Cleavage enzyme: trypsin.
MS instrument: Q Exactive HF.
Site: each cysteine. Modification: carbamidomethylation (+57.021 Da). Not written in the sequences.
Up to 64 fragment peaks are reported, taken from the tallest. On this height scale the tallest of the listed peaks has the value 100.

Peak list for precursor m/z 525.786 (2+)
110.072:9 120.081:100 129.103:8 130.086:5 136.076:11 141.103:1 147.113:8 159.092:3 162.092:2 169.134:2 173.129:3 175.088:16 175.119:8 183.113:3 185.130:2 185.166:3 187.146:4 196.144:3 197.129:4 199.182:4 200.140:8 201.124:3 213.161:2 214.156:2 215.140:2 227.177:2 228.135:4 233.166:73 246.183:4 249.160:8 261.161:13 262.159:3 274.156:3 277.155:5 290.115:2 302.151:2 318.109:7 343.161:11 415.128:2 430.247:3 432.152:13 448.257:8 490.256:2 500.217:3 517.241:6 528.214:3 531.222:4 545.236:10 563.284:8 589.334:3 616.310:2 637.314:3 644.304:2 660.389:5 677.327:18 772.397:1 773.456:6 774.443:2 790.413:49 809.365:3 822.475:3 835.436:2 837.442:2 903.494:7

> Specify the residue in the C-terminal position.
Lysine (K)

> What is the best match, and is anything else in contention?
FIINDW(+15.99)VK
P(correct): 0.90

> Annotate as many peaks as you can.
{"147.113": "y1", "246.183": "y2", "448.257": "y3", "563.284": "y4", "677.327": "y5", "790.413": "y6", "903.494": "y7", "261.161": "b2", "129.103": "y1-H2O", "130.086": "y1-NH3", "430.247": "y3-H2O", "772.397": "y6-H2O", "233.166": "a2", "199.182": "int. II-CO", "200.140": "int. IN-CO", "227.177": "int. II", "228.135": "int. IN", "274.156": "int. W(+15.99)V-CO", "290.115": "int. DW(+15.99)-CO", "302.151": "int. W(+15.99)V", "318.109": "int. DW(+15.99)", "343.161": "int. IND", "432.152": "int. NDW(+15.99)", "531.222": "int. NDW(+15.99)V", "545.236": "int. INDW(+15.99)", "120.081": "immonium F", "159.092": "immonium W"}

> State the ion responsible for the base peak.
The ion at m/z 120.081 is immonium F, corresponding to the immonium ion of phenylalanine.

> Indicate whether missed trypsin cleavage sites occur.
It has none.